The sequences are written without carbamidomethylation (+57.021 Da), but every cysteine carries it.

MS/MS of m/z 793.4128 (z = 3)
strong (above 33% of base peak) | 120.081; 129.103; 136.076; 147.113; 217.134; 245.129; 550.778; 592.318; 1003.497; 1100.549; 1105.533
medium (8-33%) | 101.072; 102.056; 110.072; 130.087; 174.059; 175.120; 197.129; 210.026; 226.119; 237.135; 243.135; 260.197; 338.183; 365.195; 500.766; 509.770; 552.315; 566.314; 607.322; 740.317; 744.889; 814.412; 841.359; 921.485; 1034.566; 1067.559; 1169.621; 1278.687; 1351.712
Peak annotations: 147.113 [y1 +K] | 260.197 [y2 +L] | 1003.497 [y9] | 1100.549 [y10 +P] | 550.778 [y10++] | 607.322 [y11++ +I] | 1067.559 [y20++] | 245.129 [b2 +FP] | 1278.687 [b12] | 129.103 [y1-H2O] | 130.087 [y1-NH3] | 217.134 [a2] | 338.183 [internal HLS] | 102.056 [Imm-E] | 110.072 [Imm-H] | 120.081 [Imm-F]
Best candidate: FPPSATLHLSNIPPSVSEEDLK
Chance of being right: 90%
Modifications: none | Molecular formula: C107H168N26O35 | Mass error: +0.0 ppm | Share of listed intensity explained: 53% | Bonds covered: 6 of 21 | Organism: Homo sapiens | Neutral mass: 2377.217 Da | Stretches of unproven order: F1-P2, P3-N11, P14-D20

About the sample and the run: The sample analysed here came from Homo sapiens. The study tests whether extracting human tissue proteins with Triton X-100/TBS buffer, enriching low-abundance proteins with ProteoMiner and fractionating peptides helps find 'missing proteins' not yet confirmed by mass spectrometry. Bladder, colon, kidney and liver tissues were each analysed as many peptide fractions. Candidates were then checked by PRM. Sample details: material: bladder tissue; method: LC-MS/MS, Q Exactive HF. Precursors were fragmented using HCD.